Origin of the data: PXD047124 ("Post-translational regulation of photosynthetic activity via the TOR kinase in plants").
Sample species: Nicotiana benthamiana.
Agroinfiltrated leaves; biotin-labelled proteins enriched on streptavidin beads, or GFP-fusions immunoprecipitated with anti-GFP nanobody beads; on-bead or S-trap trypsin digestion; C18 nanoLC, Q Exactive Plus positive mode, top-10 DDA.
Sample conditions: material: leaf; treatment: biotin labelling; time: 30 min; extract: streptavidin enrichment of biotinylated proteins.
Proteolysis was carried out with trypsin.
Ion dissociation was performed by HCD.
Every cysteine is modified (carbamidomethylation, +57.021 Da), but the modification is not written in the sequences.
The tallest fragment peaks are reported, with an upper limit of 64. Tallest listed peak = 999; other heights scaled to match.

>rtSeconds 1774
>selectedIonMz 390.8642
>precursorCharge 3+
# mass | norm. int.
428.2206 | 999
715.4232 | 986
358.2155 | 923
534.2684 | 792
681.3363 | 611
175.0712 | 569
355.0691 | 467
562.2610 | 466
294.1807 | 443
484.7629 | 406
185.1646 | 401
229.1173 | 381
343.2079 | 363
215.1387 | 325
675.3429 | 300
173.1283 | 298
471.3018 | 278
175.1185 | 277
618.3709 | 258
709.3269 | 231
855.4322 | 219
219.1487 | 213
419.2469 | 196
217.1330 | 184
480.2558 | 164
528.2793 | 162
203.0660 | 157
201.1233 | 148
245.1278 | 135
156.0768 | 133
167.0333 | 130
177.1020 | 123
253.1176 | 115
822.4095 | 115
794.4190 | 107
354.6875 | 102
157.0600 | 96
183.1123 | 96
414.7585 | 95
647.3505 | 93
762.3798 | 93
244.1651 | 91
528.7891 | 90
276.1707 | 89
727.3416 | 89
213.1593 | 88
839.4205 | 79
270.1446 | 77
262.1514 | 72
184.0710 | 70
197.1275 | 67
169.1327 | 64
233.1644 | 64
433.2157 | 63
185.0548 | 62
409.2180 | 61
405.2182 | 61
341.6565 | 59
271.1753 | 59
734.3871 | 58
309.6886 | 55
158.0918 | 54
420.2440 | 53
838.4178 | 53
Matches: {"DSIFREEFK": "99%"}
PTMs: none | Chemical formula: C53H79N13O17 | Monoisotopic mass: 1169.5717 Da | Cleavages seen: 5 of 8 | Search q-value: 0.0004 | Order taken from the database: R5-E7, F8-K9
Fragment assignments: 294.1807 y2; 354.6875 y5^2; 855.4322 y6; 428.2206 y6^2; 484.7629 y7^2; 528.2793 y8^2; 203.0660 b2; 276.1707 y2-H2O; 185.0548 b2-H2O; 175.0712 a2; 433.2157 internal FRE; 562.2610 internal FREE
Apparently also in the isolation window: LVEIPFKPAR, charge 3, m/z 390.57; its peaks: 175.1185 y1; 213.1593 b2; 343.2079 y3; 471.3018 y4; 618.3709 y5; 715.4232 y6